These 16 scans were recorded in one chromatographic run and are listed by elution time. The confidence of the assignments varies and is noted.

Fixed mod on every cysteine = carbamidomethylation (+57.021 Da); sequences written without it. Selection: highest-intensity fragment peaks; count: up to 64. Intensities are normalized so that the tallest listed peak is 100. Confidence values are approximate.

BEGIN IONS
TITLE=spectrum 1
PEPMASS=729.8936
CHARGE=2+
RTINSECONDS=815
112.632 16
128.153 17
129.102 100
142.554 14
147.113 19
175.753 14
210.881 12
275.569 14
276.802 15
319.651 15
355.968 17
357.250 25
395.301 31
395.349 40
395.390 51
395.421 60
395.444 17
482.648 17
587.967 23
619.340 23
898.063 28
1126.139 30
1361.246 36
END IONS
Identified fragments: none
Peptide matches: unassigned
Observed mass: 1457.773 Da

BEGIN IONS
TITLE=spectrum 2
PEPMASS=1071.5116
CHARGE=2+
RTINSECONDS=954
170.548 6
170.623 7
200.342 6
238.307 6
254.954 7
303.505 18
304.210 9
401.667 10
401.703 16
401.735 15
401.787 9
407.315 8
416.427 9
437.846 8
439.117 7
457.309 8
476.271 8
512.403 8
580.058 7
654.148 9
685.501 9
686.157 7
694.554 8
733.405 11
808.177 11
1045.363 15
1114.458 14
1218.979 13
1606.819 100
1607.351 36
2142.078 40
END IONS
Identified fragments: none
Peptide matches: not identified
Observed mass: 2141.009 Da

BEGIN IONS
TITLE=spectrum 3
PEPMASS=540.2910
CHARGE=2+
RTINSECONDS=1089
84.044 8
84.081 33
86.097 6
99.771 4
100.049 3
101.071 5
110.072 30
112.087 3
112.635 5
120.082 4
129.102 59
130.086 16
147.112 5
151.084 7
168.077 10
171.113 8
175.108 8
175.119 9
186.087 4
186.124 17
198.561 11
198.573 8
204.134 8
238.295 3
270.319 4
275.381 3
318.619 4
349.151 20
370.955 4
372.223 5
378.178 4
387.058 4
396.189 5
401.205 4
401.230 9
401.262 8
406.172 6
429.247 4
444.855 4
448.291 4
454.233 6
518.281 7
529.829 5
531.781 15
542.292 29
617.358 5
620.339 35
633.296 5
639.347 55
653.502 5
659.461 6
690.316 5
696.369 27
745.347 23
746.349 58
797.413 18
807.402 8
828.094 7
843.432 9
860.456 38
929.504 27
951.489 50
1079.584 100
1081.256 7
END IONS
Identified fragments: none
Peptide matches: none found
Observed mass: 1078.567 Da

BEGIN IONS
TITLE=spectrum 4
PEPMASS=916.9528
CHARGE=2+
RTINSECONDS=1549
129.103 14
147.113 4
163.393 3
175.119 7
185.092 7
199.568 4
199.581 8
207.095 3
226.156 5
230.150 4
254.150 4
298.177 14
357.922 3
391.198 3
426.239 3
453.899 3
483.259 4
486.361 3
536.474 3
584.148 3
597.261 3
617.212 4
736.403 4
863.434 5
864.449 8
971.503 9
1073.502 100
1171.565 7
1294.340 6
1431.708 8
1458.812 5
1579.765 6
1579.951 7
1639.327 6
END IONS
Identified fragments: none
Peptide matches: no peptide assigned
Observed mass: 1831.891 Da

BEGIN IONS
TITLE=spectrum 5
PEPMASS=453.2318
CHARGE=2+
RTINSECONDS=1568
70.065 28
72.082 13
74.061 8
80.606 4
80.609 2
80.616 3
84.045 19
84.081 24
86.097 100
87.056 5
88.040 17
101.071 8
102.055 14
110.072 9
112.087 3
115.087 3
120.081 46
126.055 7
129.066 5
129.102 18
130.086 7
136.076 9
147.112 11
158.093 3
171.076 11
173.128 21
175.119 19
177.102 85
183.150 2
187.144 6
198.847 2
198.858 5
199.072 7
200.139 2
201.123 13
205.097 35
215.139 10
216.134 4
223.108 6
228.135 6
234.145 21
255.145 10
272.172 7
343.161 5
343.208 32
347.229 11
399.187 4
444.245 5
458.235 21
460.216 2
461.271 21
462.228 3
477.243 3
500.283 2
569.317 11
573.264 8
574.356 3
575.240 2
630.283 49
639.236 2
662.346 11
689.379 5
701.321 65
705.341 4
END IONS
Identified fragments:
84.045  Imm-E-H2O
84.081  Imm-K-NH3
86.097  Imm-L/I
87.056  Imm-N
88.040  Imm-D
102.055  a(1)+
129.102  y(1)-H2O+
130.086  y(1)-NH3+
147.112  y(1)+
199.072  b(2)-H2O+
216.134  y(2)-H2O+
234.145  y(2)+
343.161  int DLN
347.229  y(3)+
444.245  y(4)-NH3+
461.271  y(4)+
574.356  y(5)+
689.379  y(6)+
Peptide matches: {"ESDLNLSK": "firm, 98%"}
Theoretical neutral mass: 904.4502 Da
Mass error: -1.2 ppm
Bond coverage: 6 of 7
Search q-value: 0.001
Observed mass: 904.449 Da

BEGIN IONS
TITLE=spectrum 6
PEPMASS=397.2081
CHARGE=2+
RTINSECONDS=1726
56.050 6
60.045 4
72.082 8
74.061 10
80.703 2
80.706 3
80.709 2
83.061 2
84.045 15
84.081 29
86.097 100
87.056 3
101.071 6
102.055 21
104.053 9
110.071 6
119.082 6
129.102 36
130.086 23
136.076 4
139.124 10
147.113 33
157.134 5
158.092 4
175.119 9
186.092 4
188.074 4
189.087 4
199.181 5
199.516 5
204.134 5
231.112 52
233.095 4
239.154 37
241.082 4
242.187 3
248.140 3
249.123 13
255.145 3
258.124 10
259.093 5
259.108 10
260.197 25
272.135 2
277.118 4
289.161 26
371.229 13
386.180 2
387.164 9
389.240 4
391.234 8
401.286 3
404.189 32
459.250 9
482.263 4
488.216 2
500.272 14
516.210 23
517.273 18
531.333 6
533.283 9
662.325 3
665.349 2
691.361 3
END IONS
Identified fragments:
84.081  Imm-K-NH3
86.097  Imm-L/I
104.053  Imm-M
129.102  y(1)-H2O+
130.086  y(1)-NH3+
147.113  y(1)+
242.187  y(2)-H2O+
260.197  y(2)+
391.234  y(3)+
516.210  b(5)-H2O+
Peptide matches: {"KGCGMIK": "speculative, 30%", "another sequence or form": "fair, 70%"}
Observed mass: 792.402 Da

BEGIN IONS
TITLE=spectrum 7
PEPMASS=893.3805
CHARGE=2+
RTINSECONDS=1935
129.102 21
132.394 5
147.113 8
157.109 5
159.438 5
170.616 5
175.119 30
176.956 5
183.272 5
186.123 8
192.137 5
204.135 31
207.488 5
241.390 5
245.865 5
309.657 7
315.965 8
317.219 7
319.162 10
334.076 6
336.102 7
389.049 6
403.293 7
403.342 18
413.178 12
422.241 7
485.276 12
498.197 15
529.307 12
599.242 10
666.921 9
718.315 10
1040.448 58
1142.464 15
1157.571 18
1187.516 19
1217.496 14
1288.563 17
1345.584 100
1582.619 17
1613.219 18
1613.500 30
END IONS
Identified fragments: none
Peptide matches: not identified
Observed mass: 1784.746 Da

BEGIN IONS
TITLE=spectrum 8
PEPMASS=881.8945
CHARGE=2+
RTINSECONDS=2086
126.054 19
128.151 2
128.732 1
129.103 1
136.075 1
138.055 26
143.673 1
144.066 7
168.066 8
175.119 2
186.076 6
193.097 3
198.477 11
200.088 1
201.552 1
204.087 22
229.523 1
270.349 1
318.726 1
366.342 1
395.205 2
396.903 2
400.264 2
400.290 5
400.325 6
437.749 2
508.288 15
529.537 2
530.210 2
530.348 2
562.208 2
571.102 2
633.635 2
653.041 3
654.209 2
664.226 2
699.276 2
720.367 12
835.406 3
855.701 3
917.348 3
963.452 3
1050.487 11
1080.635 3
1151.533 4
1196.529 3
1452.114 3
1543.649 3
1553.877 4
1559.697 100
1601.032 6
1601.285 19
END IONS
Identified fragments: none
Peptide matches: unidentified
Observed mass: 1761.774 Da

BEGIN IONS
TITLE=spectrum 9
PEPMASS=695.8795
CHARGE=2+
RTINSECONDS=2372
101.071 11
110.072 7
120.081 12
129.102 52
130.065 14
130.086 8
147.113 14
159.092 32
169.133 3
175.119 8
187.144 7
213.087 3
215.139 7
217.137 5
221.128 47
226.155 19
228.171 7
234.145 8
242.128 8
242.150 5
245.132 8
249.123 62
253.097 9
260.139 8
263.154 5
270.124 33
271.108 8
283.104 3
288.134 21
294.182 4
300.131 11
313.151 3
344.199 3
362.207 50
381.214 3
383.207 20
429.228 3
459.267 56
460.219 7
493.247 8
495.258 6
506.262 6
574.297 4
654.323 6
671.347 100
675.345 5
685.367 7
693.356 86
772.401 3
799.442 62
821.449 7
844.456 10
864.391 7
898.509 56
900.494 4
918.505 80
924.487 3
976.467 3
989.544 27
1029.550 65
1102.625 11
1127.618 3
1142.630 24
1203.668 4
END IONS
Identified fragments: none
Peptide matches: no confident match
Observed mass: 1389.744 Da

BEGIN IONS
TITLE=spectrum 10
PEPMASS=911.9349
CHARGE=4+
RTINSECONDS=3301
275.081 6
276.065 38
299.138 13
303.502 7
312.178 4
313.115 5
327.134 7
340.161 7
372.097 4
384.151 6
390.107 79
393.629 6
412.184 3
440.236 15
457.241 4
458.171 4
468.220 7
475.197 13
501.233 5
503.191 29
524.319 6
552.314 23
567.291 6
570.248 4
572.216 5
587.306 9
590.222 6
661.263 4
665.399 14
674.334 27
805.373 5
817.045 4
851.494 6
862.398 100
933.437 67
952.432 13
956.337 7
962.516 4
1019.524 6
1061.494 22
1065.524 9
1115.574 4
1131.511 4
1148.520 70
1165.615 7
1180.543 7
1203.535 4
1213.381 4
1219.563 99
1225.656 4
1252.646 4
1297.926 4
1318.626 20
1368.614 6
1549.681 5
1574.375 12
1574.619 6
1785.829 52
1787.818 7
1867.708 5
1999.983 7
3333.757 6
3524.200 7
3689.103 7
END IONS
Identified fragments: none
Peptide matches: unknown
Observed mass: 3643.710 Da

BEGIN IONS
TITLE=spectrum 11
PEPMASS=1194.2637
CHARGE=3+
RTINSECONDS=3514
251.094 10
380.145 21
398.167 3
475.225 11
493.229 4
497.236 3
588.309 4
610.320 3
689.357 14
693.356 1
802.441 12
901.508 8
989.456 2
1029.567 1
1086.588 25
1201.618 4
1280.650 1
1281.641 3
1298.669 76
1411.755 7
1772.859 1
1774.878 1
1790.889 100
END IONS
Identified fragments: none
Peptide matches: unidentified
Observed mass: 3579.769 Da

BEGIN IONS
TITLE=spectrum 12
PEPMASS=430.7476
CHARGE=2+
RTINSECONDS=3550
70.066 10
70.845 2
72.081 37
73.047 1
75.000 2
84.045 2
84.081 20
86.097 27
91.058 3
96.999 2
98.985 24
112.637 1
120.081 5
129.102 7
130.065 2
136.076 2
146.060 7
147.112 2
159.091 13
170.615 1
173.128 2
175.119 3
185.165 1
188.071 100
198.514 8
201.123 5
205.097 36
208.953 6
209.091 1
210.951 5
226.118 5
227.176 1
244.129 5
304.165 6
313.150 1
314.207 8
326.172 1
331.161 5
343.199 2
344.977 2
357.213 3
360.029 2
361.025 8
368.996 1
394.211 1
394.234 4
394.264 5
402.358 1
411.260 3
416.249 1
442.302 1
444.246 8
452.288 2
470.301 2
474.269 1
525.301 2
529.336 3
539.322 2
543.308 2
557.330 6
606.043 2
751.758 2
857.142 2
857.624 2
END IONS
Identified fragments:
72.081  Imm-V
84.045  Imm-E-H2O
84.081  Imm-K-NH3
86.097  Imm-L/I
175.119  y(1)+
226.118  b(2)-H2O+
244.129  b(2)+
304.165  y(2)+
314.207  int VTL
326.172  b(3)-NH3+
343.199  b(3)+
416.249  a(4)+
442.302  int KVTL
444.246  b(4)+
529.336  a(5)+
539.322  b(5)-H2O+
557.330  b(5)+
Peptide matches: {"DKVTLER": "tentative, 55%", "another sequence or form": "tentative, 45%"}
Observed mass: 859.481 Da

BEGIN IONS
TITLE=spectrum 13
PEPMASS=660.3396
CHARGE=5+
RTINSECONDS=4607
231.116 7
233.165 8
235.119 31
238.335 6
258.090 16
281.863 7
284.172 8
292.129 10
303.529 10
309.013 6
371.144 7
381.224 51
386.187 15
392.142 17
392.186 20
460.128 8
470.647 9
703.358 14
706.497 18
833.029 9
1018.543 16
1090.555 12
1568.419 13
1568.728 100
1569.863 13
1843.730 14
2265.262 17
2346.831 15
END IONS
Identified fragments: none
Peptide matches: no confident match
Observed mass: 3296.662 Da

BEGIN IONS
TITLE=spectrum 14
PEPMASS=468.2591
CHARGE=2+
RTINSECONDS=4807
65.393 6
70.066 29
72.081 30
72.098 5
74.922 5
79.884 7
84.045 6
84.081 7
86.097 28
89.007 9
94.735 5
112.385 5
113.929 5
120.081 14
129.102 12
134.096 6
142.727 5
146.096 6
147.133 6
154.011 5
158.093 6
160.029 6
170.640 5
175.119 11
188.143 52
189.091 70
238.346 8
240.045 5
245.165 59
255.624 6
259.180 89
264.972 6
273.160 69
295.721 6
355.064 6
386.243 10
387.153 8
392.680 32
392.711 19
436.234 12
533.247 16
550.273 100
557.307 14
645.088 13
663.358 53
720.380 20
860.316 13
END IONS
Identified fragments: none
Peptide matches: unassigned
Observed mass: 934.504 Da

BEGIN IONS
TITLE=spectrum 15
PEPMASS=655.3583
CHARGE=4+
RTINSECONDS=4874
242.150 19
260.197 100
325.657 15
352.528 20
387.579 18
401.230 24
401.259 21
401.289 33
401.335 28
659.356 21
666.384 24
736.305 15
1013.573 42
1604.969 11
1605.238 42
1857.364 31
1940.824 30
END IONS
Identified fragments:
260.197  y(2)+
659.356  b(6)+
666.384  y(5)+
1013.573  b(9)+
Peptide matches: {"KSAQMLLQLLHNAFSNGVYKDIK": "tentative, 60%", "another sequence or form": "tentative, 40%"}
Observed mass: 2617.404 Da

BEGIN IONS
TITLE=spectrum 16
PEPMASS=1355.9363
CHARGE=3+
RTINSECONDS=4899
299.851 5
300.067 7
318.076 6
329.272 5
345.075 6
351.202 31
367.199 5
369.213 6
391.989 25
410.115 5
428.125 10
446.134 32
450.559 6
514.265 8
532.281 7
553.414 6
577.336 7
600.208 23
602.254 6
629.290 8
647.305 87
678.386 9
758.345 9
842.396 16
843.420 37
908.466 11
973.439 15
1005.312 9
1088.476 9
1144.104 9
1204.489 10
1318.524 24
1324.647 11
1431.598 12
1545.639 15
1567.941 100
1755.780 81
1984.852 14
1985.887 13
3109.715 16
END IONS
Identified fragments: none
Peptide matches: unknown
Observed mass: 4064.787 Da

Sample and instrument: Sample from Schistosoma mansoni. Experimental condition: material: esophageal fragment; time: adult, 45 days after mouse infection. Protease used: trypsin.